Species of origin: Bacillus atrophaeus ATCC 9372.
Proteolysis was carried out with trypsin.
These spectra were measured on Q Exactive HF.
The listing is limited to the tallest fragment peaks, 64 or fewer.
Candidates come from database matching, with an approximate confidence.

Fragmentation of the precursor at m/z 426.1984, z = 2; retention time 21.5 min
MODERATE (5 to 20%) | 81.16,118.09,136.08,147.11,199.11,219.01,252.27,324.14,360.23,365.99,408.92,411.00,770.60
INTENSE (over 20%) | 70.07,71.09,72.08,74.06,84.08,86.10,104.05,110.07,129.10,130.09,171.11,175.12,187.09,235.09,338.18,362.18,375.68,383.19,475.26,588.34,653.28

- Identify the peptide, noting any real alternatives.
  TPAEDYR [very high, 98%]

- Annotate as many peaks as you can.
  70.07 is immonium P | 74.06 is a1+ | 136.08 is immonium Y | 171.11 is a2+ | 175.12 is y1+ | 199.11 is b2+ | 338.18 is y2+ | 375.68 is y6++ | 653.28 is y5+

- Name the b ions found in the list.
  b2.

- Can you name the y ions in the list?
  y1, y2, y5 and y6.